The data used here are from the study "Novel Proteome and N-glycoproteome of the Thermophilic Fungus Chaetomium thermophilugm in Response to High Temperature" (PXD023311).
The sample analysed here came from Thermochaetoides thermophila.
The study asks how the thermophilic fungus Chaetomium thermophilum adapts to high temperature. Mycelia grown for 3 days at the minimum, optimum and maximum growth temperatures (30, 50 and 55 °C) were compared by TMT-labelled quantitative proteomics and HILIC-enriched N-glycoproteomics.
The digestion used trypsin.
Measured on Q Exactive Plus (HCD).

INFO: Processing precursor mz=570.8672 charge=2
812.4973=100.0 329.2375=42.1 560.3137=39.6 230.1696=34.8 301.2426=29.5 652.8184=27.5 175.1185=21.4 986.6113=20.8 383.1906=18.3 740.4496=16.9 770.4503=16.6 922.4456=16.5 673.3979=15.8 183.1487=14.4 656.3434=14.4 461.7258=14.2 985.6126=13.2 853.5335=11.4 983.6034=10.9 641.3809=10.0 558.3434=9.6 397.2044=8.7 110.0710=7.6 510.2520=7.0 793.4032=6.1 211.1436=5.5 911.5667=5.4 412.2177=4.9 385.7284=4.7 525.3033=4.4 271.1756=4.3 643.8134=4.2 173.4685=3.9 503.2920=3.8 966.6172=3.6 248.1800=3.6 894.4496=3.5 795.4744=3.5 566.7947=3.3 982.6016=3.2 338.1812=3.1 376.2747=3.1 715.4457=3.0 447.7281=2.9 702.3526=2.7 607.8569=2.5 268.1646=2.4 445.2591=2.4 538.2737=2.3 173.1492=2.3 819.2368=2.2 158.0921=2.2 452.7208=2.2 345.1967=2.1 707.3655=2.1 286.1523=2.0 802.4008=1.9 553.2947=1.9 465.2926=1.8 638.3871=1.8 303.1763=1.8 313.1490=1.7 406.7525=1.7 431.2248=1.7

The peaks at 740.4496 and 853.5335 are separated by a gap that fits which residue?
The peaks are 113.0839 apart, matching leucine or isoleucine (L/I) with residue mass 113.0841.

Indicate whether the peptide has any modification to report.
Yes. Modification(s): a TMT 6/10/11-plex tag on the N-terminus.

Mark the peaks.
175.12 y1 +R; 715.45 y7; 812.50 y8 +P; 406.75 y8^2; 329.24 b1 +[TMT6plex]-V; 641.38 b5; 740.45 b6 +V; 853.53 b7 +I; 966.62 b8 +I; 158.09 y1-NH3; 271.18 y2-NH3; 795.47 y8-NH3; 301.24 a1; 313.15 int PGSA; 412.22 int PGSAV; 525.30 int PGSAVI; 230.17 cleaved tag

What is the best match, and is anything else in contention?
1. [TMT6plex]-VPGSAVIIR - 0.99

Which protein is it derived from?
serine C-palmitoyltransferase (CTHT_0017610, G0S2L1, Chaetomium thermophilum), residues 24 to 32.

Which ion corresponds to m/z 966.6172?
That's b8 at m/z 966.6172, in other words the first 8 residues (VPGSAVII), charge 1+.

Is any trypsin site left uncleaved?
It has none.

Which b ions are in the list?
b1, b5, b6, b7 and b8.